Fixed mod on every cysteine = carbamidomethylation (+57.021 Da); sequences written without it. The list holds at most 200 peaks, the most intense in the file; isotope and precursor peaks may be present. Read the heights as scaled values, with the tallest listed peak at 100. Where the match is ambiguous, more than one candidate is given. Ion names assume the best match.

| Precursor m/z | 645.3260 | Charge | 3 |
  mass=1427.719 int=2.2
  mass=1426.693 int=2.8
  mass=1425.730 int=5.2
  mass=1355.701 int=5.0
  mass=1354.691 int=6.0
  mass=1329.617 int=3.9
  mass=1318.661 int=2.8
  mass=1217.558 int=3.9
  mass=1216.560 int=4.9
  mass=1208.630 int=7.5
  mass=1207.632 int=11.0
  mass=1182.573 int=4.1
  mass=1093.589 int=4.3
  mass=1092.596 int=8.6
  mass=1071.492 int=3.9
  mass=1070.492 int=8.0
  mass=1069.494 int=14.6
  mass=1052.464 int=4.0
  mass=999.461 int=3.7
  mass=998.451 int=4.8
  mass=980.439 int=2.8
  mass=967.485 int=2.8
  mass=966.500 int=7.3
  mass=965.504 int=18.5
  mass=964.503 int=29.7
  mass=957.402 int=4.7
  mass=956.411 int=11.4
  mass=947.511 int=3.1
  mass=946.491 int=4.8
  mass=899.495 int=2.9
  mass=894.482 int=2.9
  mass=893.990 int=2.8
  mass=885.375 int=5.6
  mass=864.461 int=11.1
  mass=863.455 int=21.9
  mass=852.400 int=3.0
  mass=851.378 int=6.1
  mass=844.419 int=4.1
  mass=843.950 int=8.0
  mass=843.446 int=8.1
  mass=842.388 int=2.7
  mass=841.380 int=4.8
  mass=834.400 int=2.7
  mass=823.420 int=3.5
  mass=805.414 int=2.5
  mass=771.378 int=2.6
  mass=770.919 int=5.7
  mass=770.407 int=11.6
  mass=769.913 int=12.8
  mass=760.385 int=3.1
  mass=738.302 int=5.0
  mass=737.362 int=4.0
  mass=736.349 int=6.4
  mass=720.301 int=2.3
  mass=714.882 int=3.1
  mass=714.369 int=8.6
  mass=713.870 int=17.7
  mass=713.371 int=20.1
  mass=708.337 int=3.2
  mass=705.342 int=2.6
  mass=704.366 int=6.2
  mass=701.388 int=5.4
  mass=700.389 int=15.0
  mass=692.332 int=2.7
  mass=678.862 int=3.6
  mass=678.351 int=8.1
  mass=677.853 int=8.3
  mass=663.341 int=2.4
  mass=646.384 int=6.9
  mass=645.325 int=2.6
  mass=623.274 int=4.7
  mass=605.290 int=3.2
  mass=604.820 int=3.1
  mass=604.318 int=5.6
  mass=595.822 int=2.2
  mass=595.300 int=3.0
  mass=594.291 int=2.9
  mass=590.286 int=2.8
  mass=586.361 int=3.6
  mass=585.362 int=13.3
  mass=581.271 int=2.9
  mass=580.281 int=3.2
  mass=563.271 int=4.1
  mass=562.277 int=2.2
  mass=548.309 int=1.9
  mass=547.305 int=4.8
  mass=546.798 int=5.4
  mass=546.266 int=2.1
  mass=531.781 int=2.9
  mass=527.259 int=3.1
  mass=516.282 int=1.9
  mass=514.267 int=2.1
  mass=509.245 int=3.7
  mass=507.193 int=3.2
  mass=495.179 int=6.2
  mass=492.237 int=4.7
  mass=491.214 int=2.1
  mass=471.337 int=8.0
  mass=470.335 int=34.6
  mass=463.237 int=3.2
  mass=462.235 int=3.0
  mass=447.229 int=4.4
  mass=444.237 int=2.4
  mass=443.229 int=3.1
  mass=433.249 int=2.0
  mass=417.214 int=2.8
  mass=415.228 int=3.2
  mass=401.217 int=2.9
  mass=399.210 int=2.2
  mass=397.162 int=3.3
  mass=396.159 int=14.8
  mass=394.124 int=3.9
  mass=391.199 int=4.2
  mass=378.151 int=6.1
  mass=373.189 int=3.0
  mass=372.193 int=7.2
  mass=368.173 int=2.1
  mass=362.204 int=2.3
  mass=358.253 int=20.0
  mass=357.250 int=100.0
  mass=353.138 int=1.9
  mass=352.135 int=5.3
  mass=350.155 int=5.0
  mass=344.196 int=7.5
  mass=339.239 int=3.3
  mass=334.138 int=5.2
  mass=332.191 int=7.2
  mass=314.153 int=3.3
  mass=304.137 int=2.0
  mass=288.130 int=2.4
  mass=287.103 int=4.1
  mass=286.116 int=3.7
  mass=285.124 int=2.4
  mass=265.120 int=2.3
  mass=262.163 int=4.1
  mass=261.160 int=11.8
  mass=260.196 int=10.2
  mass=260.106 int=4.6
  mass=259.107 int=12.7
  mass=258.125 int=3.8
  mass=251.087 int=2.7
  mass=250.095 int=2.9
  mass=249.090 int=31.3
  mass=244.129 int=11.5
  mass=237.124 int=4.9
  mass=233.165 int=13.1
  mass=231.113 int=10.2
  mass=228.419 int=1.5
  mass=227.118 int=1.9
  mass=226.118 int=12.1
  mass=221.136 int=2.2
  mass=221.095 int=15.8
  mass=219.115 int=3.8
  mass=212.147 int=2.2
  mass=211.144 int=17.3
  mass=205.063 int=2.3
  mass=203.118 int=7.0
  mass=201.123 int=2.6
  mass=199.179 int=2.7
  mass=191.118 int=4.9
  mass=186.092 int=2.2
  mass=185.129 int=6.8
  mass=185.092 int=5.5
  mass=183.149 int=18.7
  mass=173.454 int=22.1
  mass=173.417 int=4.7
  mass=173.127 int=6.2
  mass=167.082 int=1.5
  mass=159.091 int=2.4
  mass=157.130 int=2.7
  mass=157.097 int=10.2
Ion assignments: y2 260.196, y3 357.250, y4 470.335, y5 585.362, y6 700.389, y7 863.455, y8 964.503, y9 1092.596, y9++ 546.798, y10 1207.632, y10++ 604.318, y11 1354.691, y11++ 677.853, y12 1425.730, y12++ 713.371, y13++ 769.913, y14++ 843.446, b2 249.090, b3 396.159, b4 509.245, b5 580.281, y3-H2O 339.239, y8-H2O 946.491, y12-H2O++ 704.366, b2-CH4SO 185.092, b3-H2O 378.151, b5-CH4SO 516.282, b5-H2O 562.277, b9-H2O++ 527.259, a2 221.095, p+++ 645.325, p++ 967.485, IP-CO internal 183.149, LA internal 185.129, AF-CO internal 191.118, IP internal 211.144, AF internal 219.115, FL-CO internal 233.165, TY-CO internal 237.124, DK internal 244.129, FL internal 261.160, TY internal 265.120, AFD internal 334.138, FDK internal 391.199, YDD internal 394.124, TFLA internal 433.249, LAFD internal 447.229, AFDK internal 462.235, IP internal M+1 212.147, b2 M+1 250.095, FL internal M+1 262.163, y3 M+1 358.253, b3 M+1 397.162, y4 M+1 471.337, y5 M+1 586.361, y10++ M+1 604.820, y11++ M+1 678.351, y6 M+1 701.388, y12++ M+1 713.870, y12++ M+2 714.369, y13++ M+1 770.407, y14++ M+1 843.950, y7 M+1 864.461, y8 M+1 965.504, y8 M+2 966.500, y10 M+1 1208.630, y11 M+1 1355.701
Top hit: M(ox)TFLAFDKTYDDIPIK 0.99
PTMs: oxidation on M1
Intensity explained: 61%
Taxon: Fusobacterium nucleatum
Neutral mass: 1932.956 Da
Order not fixed by the main ion series: M1-T2, I15-K16

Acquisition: The sample analysed here came from Fusobacterium nucleatum subsp. nucleatum ATCC 23726. Conditions of this sample: strain: ATCC 23726. Cleavage enzyme: trypsin. The instrument was Orbitrap Fusion, and the fragmentation method was HCD.